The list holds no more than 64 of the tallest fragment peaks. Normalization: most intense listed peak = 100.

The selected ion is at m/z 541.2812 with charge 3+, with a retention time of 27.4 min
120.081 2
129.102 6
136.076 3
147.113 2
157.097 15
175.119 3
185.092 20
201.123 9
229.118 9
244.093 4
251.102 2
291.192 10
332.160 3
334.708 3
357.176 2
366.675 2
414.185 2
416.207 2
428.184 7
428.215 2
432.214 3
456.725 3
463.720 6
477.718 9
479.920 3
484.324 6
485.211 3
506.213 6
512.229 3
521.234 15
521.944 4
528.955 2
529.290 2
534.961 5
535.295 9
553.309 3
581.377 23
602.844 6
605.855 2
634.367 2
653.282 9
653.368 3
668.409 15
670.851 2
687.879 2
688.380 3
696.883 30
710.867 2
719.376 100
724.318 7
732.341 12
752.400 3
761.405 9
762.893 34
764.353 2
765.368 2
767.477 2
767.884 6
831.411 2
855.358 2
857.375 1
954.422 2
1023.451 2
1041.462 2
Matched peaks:
| m/z | ion |
|---|---|
| 175.119 | y1 |
| 484.324 | y4 |
| 581.377 | y5 |
| 291.192 | y5^2+ |
| 668.409 | y6 |
| 334.708 | y6^2+ |
| 767.477 | y7 |
| 670.851 | y11^2+ |
| 719.376 | y12^2+ |
| 479.920 | y12^3+ |
| 762.893 | y13^2+ |
| 185.092 | b2 |
| 535.295 | b5 |
| 855.358 | b7 |
| 428.184 | b7^2+ |
| 954.422 | b8 |
| 477.718 | b8^2+ |
| 1041.462 | b9 |
| 521.234 | b9^2+ |
| 710.867 | y12-NH3^2+ |
| 1023.451 | b9-H2O |
| 512.229 | b9-H2O^2+ |
| 157.097 | a2 |
Interpretation: PSPRPC[+57.0215]C[+57.0215]VSPPLVR - almost certain
Formula: C69H116N22O19S2; Precursor mass error: -0.7 ppm; Explained intensity: 60%

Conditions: Experimental condition: run type: standard. How were the ions fragmented? By HCD. Origin: chemical peptide synthesis.